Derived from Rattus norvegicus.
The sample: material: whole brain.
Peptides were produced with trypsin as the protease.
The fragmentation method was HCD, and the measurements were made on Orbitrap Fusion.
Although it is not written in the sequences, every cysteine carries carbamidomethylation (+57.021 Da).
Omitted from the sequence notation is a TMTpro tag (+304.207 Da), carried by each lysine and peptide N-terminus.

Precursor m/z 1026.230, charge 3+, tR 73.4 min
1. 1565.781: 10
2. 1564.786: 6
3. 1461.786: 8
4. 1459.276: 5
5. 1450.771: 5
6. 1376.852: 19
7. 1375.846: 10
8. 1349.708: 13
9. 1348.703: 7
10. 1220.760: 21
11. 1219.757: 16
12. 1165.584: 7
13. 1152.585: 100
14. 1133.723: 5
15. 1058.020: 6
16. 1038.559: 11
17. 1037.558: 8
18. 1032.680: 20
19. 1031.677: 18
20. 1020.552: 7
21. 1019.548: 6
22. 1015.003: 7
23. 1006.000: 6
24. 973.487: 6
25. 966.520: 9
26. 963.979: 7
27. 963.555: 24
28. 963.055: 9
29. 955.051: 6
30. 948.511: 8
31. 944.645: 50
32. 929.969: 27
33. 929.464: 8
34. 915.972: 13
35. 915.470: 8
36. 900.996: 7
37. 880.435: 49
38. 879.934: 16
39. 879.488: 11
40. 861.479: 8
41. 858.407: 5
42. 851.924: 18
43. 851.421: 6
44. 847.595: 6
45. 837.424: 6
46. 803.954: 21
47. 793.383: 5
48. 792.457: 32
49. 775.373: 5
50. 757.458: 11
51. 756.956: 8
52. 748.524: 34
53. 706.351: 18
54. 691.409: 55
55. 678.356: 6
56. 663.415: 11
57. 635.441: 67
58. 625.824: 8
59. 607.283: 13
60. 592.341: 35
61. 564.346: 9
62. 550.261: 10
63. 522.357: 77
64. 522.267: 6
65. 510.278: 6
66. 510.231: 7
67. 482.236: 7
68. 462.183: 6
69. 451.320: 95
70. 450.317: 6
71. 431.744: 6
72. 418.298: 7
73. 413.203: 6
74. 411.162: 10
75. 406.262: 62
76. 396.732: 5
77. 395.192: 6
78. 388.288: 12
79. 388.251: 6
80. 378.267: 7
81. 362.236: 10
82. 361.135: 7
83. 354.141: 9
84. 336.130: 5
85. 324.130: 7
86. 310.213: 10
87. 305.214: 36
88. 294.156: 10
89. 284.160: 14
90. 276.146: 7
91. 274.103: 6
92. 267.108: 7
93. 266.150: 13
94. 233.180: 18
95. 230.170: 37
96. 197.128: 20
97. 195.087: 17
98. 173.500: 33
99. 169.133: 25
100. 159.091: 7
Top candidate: TWVTSSADPVSEHGVSTSPVLLAK
Probability: 0.99
Formula: C125[13C]14H224N30[15N]4O43
Monoisotopic mass: 3075.6738 Da
Intensity explained: 69%
Bonds covered: 20 of 23
Protein: Tankyrase 1 binding protein 1 (Tnks1bp1, D3ZF26)
Residues: 264-287
Taxon: Rattus norvegicus
Neutral mass: 3075.668 Da
Peak labels: b(8) 1152.59, y(1) 451.32, y(2) 522.36, y(3) 635.44, b(1) 406.26, b(3) 691.41, y(6) 944.65, intact tag 305.21, b(2) 592.34, y(4) 748.52, b(4) 792.46, int(PV-CO) 169.13, y(9) isotope 1220.76, y(7) isotope 1032.68, int(PV) 197.13, y(7) 1031.68, int(HG) 195.09, y(9) 1219.76, b(14)++ 879.93, int(PVS) 284.16, int(PVSEHG) 607.28, int(PVS-H2O) 266.15, a(3) 663.42, b(5) 879.49, y(12)++ isotope 757.46, y(11) 1375.85, int(SEHG) 411.16, int(PVL) 310.21, b(12) isotope 1565.78, int(PVSEH) 550.26, int(HGV) 294.16, b(6) 966.52, y(16)++ 963.06, int(SEH) 354.14, a(2) 564.35, b(6)-H2O 948.51, b(7) 1037.56, y(12)++ 756.96, b(15)++ 929.46, b(5)-H2O 861.48, a(1) 378.27, b(10) 1348.70, b(16)-H2O++ 963.98, int(EHG) 324.13, int(EH) 267.11, imm W 159.09, b(7)-H2O isotope 1020.55, int(SSAD) 361.14, y(5) 847.60, int(SAD) 274.10, b(7)-H2O 1019.55, int(PVSE) 413.20, b(18)-H2O++ 1058.02, b(13)++ 851.42, b(12) 1564.79, int(SEH-H2O) 336.13